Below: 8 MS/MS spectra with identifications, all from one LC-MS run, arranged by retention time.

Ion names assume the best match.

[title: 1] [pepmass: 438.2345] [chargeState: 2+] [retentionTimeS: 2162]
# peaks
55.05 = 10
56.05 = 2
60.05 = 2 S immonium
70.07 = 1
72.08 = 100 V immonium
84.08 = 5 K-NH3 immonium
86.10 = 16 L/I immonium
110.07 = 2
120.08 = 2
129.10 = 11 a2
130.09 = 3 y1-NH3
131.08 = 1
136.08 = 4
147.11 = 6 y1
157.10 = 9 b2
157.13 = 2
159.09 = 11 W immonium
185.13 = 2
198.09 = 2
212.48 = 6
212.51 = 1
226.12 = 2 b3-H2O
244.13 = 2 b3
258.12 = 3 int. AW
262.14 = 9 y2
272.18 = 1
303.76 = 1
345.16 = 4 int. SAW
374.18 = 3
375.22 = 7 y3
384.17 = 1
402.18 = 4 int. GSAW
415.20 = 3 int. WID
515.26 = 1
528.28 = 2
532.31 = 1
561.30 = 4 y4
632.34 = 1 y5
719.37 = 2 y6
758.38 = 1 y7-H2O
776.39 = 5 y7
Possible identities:
1. VGSAWIDK - secure, 99%

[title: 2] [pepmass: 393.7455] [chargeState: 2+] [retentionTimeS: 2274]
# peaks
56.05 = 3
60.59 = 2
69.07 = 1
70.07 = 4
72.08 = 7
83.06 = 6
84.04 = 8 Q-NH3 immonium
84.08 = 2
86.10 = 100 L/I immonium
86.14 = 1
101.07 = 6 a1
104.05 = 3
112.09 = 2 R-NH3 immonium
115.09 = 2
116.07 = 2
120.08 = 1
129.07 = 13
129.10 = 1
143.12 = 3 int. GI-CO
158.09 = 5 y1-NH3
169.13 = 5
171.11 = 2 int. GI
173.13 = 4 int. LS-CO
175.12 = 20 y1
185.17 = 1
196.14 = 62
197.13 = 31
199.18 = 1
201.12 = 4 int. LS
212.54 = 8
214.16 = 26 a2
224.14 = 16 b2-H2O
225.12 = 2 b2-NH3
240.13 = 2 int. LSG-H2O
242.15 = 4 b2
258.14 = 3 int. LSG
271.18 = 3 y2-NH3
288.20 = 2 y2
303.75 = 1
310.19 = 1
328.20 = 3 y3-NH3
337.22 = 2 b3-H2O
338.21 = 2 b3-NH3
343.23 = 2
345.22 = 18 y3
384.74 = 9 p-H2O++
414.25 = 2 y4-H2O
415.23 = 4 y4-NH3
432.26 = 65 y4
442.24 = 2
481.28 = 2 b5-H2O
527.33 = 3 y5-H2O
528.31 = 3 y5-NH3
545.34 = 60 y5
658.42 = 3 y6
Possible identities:
1. QILSGIR - secure, 99%

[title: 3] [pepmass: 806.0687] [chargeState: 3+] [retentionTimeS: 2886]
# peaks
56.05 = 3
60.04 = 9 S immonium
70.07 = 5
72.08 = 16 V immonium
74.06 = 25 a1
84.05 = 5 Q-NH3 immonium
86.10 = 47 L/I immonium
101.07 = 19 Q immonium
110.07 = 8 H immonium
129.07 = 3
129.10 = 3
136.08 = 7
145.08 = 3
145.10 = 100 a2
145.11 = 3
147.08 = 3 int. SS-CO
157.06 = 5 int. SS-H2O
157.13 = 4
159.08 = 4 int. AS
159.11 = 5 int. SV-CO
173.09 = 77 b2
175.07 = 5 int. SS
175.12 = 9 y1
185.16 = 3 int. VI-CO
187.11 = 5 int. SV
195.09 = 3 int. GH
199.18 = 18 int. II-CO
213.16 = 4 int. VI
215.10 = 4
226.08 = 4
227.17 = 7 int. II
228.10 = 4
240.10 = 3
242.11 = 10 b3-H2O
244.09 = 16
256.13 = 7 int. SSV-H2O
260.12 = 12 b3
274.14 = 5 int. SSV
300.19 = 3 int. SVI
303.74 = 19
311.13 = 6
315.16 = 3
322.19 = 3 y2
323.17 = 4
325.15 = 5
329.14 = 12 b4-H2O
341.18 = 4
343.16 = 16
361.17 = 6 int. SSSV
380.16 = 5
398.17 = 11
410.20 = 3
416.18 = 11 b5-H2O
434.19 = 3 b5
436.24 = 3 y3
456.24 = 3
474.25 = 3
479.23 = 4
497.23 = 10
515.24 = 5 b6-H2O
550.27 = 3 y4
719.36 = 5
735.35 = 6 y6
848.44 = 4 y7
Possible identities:
1. TASSSVIIDGNGHTIDLGQNNFR - probable, 90%

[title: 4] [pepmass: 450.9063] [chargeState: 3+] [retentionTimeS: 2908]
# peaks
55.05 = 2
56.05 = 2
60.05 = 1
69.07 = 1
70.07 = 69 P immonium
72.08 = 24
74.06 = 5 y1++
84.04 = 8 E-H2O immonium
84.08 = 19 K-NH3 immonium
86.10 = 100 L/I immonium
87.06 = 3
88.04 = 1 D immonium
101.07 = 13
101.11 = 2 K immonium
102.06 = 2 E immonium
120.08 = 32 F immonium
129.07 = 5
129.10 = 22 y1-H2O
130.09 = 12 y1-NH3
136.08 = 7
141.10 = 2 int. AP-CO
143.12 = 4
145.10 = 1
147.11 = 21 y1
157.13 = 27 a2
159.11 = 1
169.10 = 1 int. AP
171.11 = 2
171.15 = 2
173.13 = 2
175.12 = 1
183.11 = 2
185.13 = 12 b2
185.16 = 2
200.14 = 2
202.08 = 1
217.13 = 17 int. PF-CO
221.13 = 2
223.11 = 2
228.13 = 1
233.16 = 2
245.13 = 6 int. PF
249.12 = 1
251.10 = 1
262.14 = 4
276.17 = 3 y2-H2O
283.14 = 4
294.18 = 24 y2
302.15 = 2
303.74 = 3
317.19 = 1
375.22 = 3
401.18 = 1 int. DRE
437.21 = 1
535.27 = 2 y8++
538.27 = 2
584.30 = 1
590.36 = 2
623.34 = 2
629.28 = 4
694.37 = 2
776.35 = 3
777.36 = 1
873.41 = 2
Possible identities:
1. LAPFLDREDFK - probable, 90%

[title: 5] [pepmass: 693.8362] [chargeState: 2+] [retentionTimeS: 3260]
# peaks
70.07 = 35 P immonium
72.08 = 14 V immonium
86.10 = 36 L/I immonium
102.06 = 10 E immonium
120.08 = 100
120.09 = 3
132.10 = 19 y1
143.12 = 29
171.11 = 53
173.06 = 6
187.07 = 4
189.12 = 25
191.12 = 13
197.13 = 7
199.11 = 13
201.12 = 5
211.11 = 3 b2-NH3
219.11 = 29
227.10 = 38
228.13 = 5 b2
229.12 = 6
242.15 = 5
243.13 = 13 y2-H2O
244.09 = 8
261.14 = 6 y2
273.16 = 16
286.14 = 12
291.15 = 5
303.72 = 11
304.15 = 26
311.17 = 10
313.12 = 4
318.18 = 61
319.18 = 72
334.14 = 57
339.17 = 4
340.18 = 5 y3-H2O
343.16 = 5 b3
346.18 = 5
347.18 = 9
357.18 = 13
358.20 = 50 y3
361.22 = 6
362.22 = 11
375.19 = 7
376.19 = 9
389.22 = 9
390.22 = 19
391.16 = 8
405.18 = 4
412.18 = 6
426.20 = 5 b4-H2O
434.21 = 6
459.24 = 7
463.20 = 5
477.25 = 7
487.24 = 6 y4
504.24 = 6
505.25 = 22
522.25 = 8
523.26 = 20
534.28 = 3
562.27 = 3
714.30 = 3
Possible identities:
1. INDTVEVEEPEL - secure, 99%

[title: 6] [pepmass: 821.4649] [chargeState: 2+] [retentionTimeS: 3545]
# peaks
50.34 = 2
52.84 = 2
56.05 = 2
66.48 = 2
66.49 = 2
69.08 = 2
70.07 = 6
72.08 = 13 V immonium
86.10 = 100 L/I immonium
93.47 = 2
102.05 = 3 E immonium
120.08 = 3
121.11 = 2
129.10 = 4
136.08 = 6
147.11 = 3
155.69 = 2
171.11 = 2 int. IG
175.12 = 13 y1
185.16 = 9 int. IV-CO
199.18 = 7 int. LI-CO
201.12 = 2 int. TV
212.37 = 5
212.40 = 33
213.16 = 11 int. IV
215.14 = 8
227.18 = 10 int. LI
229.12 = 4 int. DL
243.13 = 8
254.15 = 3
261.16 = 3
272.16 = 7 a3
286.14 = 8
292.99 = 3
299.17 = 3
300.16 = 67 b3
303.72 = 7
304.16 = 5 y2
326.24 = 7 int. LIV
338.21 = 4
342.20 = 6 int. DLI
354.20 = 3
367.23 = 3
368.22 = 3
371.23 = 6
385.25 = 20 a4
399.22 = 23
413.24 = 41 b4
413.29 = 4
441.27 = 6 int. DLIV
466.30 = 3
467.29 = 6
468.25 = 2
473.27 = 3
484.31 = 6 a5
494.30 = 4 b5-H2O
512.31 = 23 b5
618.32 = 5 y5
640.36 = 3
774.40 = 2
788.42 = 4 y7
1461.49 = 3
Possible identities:
1. ADLIVIGATGLNTVER - probable, 90%

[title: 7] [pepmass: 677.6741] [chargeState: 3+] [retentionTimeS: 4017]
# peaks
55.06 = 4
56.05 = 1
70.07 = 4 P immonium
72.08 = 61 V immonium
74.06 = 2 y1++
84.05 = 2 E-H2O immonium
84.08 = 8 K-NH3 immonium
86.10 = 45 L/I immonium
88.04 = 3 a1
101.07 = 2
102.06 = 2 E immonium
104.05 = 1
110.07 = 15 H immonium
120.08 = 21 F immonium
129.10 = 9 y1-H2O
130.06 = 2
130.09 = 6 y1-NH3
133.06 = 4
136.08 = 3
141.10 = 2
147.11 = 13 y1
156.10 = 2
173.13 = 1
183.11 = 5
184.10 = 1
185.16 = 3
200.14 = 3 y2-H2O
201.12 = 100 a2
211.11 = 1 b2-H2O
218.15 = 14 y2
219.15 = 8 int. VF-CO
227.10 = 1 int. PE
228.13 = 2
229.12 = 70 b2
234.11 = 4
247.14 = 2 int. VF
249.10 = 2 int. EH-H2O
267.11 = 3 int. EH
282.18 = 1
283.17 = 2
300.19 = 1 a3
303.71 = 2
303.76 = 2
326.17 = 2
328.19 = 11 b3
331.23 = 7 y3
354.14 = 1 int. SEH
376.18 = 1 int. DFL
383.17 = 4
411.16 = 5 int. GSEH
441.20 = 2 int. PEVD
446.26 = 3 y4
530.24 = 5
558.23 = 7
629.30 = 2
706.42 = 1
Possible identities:
1. DLVFGSEHPEVDFLDLAK - probable, 90%

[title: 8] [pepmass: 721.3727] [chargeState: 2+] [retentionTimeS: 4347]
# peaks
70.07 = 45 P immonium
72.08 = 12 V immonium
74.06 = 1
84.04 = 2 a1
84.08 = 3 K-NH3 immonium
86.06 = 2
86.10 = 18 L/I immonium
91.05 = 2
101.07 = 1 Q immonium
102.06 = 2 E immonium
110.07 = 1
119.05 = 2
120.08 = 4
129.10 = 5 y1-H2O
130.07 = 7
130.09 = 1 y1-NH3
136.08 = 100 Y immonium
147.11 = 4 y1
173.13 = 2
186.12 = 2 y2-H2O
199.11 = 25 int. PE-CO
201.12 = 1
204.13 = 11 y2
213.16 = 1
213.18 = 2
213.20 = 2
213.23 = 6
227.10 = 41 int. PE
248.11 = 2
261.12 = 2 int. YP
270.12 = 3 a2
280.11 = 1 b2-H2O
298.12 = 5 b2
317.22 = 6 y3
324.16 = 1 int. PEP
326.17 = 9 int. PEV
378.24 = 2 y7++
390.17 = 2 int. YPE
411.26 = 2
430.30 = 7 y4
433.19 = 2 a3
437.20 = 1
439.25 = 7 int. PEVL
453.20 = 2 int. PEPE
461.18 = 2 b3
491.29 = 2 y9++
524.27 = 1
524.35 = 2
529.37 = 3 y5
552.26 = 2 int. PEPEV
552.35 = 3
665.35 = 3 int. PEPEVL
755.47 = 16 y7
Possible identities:
1. (pyro)-QWYPEPEVLLGK - secure, 99%

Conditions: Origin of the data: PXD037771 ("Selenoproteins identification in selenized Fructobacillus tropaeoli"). Species of origin: Fructobacillus tropaeoli. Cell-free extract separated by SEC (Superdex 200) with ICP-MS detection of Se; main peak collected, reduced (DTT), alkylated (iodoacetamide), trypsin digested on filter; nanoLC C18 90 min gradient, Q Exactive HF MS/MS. Sample details: strain: CRL 2034; material: cell-free extract; medium: MRSf; time: 24 h growth; extract: size-exclusion chromatography selenium peak fraction, trypsin digest. The proteins had been digested by trypsin. Instrument = Q Exactive HF; fragmentation = HCD.